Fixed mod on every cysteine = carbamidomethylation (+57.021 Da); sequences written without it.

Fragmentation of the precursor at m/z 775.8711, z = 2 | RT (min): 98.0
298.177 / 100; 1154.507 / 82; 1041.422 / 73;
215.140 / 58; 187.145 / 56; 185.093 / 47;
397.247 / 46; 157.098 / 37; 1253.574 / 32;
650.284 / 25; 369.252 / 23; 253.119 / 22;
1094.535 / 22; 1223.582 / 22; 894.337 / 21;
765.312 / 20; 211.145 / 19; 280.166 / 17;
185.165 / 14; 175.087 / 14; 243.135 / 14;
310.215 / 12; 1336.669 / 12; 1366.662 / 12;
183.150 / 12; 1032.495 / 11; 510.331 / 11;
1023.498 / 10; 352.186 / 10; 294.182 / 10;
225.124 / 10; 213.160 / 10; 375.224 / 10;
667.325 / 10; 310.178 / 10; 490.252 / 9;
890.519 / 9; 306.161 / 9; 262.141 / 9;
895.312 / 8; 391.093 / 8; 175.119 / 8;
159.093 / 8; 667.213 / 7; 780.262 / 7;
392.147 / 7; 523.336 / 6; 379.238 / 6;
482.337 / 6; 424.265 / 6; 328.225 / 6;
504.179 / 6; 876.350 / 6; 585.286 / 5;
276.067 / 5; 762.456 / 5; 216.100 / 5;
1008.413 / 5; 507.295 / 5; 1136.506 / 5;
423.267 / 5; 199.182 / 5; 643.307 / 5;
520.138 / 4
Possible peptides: {"SPLVIFEDCDLDK": 0.90}
PTMs: only the fixed ones | Calculated mass: 1549.7334 Da | Error: -3.7 ppm | Matched intensity: 61% | Bond coverage: 9 of 12 | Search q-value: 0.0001 | Protein: 10-formyltetrahydrofolate dehydrogenase (A0A8R2M4A7) | Taxon: Bombyx mori | Precursor neutral mass: 1549.728 Da | Order not shown by the fragments: S1-P2, F6-E7, D12-K13
Assignments: 157.098 is a2, 183.150 is PL-CO internal, 185.093 is b2, 185.165 is LV-CO internal, 211.145 is PL internal, 213.160 is LV internal, 262.141 is y2, 276.067 is DC internal, 280.166 is b3-H2O, 298.177 is b3, 310.215 is PLV internal, 369.252 is a4, 375.224 is y3, 379.238 is b4-H2O, 391.093 is DCD internal, 392.147 is FED internal, 397.247 is b4, 482.337 is a5, 490.252 is y4, 504.179 is DCDL internal, 510.331 is b5, 520.138 is EDCD internal, 650.284 is y5, 765.312 is y6, 876.350 is y7-H2O, 1041.422 is y8, 1136.506 is y9-H2O, 1154.507 is y9, 1253.574 is y10, 1366.662 is y11

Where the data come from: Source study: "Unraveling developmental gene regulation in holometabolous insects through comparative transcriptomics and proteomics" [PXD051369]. This sample is of Bombyx mori origin. Proteins were proteolysed with trypsin. Peptides were fragmented with HCD and the spectra were recorded on Orbitrap Exploris 480.